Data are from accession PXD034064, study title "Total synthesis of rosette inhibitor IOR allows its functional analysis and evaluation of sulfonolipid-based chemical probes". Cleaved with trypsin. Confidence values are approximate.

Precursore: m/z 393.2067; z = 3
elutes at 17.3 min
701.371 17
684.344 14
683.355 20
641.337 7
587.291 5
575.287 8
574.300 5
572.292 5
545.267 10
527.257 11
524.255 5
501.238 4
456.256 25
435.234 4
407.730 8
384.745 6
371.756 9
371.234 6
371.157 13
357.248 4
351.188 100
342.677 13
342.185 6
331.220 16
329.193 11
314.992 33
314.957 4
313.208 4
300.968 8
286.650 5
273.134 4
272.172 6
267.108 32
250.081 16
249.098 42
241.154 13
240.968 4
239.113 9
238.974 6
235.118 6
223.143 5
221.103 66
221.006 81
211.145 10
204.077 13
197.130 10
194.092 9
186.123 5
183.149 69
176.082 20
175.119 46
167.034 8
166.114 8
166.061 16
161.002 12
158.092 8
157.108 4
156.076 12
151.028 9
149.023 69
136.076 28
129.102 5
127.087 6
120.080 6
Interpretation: EHPIPGTDRR
ID confidence: 99%
Modifications: none; Calculated mass: 1176.6000 Da; Precursor mass error: -1.4 ppm; Intensity explained: 39%; Backbone bonds with an ion: 6 of 9; Protein: Aminopeptidase (PTSG_02947, F2U3T3); Observed mass: 1176.598 Da
Assigned peaks: 351.188 y6^2; 175.119 y1; 249.098 b2-18; 267.108 b2; 456.256 y8^2; 683.355 y6-18; 701.371 y6; 331.220 y2; 684.344 y6-17; 371.157 int. PGTD; 342.677 y6-17^2; 527.257 int. PGTDR; 239.113 a2; 166.114 y2^2; 158.092 y1-17; 407.730 y7^2; 342.185 y6-18^2; 574.300 b5; 587.291 y5-17; 157.108 y1-18; 313.208 y2-18